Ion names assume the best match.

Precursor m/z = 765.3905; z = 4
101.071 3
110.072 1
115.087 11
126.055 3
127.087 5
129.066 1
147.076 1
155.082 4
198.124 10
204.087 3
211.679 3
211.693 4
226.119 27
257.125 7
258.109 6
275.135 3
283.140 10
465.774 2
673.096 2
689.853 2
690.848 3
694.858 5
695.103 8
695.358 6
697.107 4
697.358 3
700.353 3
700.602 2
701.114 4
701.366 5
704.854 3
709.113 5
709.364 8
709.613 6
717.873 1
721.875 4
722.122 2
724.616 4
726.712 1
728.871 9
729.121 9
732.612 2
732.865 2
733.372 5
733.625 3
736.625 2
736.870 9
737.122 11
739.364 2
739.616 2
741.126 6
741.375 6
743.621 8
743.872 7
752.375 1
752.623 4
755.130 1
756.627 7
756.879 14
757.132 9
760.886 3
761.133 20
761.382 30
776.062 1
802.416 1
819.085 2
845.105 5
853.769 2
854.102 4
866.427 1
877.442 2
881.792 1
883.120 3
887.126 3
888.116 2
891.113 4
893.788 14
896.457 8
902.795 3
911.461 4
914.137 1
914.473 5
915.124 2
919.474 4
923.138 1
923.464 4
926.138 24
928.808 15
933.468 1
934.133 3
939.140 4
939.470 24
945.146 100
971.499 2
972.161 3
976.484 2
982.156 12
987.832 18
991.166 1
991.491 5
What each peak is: y_1+ +Q at 147.076, y_2+ +Q at 275.135, y_17++ at 911.461, y_22+++ at 776.062, y_25+++ +PQQ at 893.788, y_26+++ +P at 926.138, y_26++++ at 694.858, y_27+++ +G at 945.146, y_27++++ at 709.113, y_28+++ +Q at 987.832, y_28++++ at 741.126, b_2+ +PQ at 226.119, b_3+ +G at 283.140, b_23+++ at 802.416, b_24+++ +Q at 845.105, b_26+++ +GG at 883.120, b_27+++ +H at 928.808, b_28+++ +Q at 971.499, y_1-H2O+ at 129.066, y_2-H2O+ at 257.125, y_2-NH3+ at 258.109, a_2+ at 198.124, precursor-H2O++++ at 760.886, precursor-NH3++++ at 761.133, int GP-CO at 127.087, int GP at 155.082, imm. Q at 101.071, imm. H at 110.072, y_26++++ 13C at 695.103, y_26++++ 13C2 at 695.358, y_27++++ 13C at 709.364, y_27++++ 13C2 at 709.613, y_28++++ 13C at 741.375, precursor-NH3++++ 13C at 761.382
Call: PQGPPQQGGHPRPPRGRPQGPPQQGGHQQ (very likely)
Calculated monoisotopic mass: 3057.5255 Da; From protein: Salivary acidic proline-rich phosphoprotein 1/2 (PRH1, P02810); Residues: 108-136; Protein's organism: Homo sapiens; Observed mass: 3057.533 Da

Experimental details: This sample is of Homo sapiens origin. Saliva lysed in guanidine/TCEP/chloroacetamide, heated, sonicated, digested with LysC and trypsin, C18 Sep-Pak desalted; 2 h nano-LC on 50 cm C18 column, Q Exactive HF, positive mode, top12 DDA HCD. Conditions of this sample: material: stimulated saliva; extract: LysC and trypsin digest; method: nano-LC C18 reversed phase, Q Exactive HF, top12 DDA HCD. Fragmentation used: HCD.